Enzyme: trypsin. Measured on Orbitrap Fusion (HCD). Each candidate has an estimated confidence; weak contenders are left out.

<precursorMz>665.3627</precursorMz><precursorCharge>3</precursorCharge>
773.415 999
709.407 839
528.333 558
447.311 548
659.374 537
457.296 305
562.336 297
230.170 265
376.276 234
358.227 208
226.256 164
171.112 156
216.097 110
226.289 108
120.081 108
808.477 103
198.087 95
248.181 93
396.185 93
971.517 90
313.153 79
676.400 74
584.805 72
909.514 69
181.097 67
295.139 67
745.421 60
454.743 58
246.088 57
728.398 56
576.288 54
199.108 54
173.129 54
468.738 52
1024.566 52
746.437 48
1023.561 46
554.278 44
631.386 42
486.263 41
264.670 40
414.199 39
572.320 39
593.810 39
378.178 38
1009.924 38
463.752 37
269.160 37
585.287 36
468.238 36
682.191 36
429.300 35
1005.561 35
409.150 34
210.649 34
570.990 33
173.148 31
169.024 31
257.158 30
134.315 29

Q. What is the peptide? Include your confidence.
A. [TMT6plex]-QVAMNPTNTVFDAK[TMT6plex] (99%)

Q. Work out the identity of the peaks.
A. 376.276 y1, 447.311 y2, 562.336 y3, 709.407 y4, 808.477 y5, 909.514 y6, 1023.561 y7, 358.227 b1, 457.296 b2, 528.333 b3, 659.374 b4, 773.415 b5, 971.517 b7, 1005.561 y7-H2O, 429.300 a2, 745.421 a5, 171.112 internal-VA, 181.097 internal-PT-H2O, 198.087 internal-TN-H2O, 199.108 internal-PT, 216.097 internal-TN, 246.088 internal-MN, 414.199 internal-PTNT, 120.081 immonium F, 230.170 intact tag, 1024.566 y7 isotope

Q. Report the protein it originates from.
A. Heat shock cognate 71 kDa protein (HSPA8, P11142), residues 58 to 71.

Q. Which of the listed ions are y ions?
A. y1, y2, y3, y4, y5, y6 and y7.

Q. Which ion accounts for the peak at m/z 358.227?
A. Peak m/z 358.227 -> b1: the first residue (Q), charge 1+.